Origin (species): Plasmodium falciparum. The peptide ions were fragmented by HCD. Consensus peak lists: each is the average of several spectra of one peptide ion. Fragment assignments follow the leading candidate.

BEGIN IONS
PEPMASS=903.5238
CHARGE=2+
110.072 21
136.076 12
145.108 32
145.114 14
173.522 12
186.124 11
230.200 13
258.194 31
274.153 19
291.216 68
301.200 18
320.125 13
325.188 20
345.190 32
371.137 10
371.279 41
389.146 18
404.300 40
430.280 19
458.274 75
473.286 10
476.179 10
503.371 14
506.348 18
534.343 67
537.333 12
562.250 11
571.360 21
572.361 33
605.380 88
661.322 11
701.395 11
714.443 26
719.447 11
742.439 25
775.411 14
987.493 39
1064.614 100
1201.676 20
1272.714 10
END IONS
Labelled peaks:
m/z 291.216: y1 +K(itraq4)
m/z 404.300: y2 +I
m/z 503.371: y3 +V
m/z 719.447: y5 +SE
m/z 1064.614: y8 +PTF
m/z 1201.676: y9 +H
m/z 1272.714: y10 +A
m/z 258.194: b1 +(itraq4)-I
m/z 371.279: b2 +I
m/z 534.343: b3 +Y
m/z 605.380: b4 +A
m/z 742.439: b5 +H
m/z 230.200: a1
m/z 506.348: a3
m/z 714.443: a5
m/z 562.250: int PTFSE
m/z 661.322: int PTFSEV
m/z 110.072: immonium H
m/z 136.076: immonium Y
m/z 145.108: cleaved tag
Top hit: (itraq4)-IIYAHPTFSEVIK(itraq4) (0.99)
Mods: an iTRAQ 4-plex tag on the N-terminus and an iTRAQ 4-plex tag on K13
Calculated mass: 1805.0331 Da
Backbone bonds with an ion: 9 of 12